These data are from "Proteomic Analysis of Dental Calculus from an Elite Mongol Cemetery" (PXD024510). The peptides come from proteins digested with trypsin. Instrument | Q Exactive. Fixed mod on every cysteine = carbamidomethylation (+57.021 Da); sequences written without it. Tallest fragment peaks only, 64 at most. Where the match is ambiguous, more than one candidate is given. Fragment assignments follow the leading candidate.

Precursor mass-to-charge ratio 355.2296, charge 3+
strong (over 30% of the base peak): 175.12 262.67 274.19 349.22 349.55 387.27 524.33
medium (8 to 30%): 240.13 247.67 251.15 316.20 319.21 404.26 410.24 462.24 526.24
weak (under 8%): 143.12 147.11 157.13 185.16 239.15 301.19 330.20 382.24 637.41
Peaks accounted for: 175.12 (y1), 274.19 (y2), 387.27 (y3), 524.33 (y4), 262.67 (y4^2+), 637.41 (y5), 319.21 (y5^2+), 404.26 (y7^2+), 239.15 (b2-H2O), 240.13 (b2-NH3), 410.24 (b4-NH3), 330.20 (b6-H2O^2+), 349.22 (precursor-H2O^3+), 349.55 (precursor-NH3^3+), 251.15 (IH internal)
Top hit: QKGLIHLVR
Confidence: near certain
PTMs: none; Formula: C48H86N16O11; Precursor mass error: +0.7 ppm; Intensity explained: 87%; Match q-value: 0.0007; Stretches of unproven order: Q1-K2, G3-L4